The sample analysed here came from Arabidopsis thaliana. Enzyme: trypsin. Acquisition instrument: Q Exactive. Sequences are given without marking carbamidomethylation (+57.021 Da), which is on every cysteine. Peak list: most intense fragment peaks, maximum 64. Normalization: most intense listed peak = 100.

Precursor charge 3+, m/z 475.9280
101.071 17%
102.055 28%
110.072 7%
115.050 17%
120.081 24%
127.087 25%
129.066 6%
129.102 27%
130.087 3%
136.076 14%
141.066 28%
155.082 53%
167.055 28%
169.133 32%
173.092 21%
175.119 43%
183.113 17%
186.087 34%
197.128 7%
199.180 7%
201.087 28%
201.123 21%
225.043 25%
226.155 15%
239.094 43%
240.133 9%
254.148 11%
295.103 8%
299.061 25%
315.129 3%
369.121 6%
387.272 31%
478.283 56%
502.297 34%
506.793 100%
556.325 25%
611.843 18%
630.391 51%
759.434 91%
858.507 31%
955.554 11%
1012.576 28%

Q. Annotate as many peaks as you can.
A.
  101.071 internal GA-CO
  102.055 imm E
  115.050 b2+
  127.087 internal GP-CO
  129.066 internal GA
  155.082 internal GP
  169.133 internal PV-CO
  173.092 internal AE-CO
  175.119 y1+
  186.087 b3+
  197.128 internal PV
  201.087 internal AE
  254.148 internal VGP
  315.129 b4+
  387.272 y3+
  478.283 y8++
  502.297 y4+
  506.793 y9++
  556.325 y10++
  611.843 y11-H2O++
  630.391 y5+
  759.434 y6+
  858.507 y7+
  955.554 y8+
  1012.576 y9+

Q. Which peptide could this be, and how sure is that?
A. GGAEVGPVEKDVIR
Certainty: very strong

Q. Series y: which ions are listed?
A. y1, y3, y4, y5, y6, y7, y8, y9 and y10.

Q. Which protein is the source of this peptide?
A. DnaJ homolog subfamily C GRV2 (GRV2, F4IVL6), residues 1175 to 1188 (not unique: other genes encoding it, 4).